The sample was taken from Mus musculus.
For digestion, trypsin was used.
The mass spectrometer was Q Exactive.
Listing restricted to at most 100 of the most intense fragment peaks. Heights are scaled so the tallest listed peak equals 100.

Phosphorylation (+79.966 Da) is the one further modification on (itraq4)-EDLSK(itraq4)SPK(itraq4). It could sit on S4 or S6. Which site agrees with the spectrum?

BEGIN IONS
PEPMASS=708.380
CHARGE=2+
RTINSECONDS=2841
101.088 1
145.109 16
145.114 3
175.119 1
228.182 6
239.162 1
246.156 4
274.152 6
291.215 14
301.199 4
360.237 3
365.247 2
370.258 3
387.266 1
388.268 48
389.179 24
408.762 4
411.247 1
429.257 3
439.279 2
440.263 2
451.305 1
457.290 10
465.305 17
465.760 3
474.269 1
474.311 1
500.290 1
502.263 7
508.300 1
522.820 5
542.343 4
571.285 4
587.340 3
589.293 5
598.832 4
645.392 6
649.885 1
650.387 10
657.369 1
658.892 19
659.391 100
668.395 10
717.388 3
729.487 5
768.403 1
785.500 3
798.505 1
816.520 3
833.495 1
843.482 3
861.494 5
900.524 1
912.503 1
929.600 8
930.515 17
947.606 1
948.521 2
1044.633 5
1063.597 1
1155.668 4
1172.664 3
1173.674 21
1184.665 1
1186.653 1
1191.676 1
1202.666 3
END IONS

Position of the modification: S6. Written out: (itraq4)-EDLSK(itraq4)S(ph)PK(itraq4). The modification must be on S6, not on S4, to fit b(4) at 589.293 and b(5) at 861.494.

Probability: 0.99
Labelled peaks:
tag ion	145.109
a(1)	246.156
b(1)	274.152
y(1)	291.215
SK(itraq4) internal	360.237
y(4)-H3PO4++	365.247
y(2)-H2O	370.258
y(2)	388.268
b(2)	389.179
y(5)-H3PO4++	408.762
y(3)-H3PO4	457.290
y(6)-H3PO4++	465.305
b(6)-H3PO4++	465.760
a(3)	474.269
b(3)	502.263
y(7)-H3PO4++	522.820
b(4)-H2O	571.285
b(4)	589.293
p-H3PO4++	659.391
y(4)-H3PO4	729.487
y(5)-H3PO4	816.520
a(5)	833.495
b(5)-H2O	843.482
b(5)	861.494
y(6)-H3PO4	929.600
b(6)-H3PO4	930.515
y(7)-H3PO4	1044.633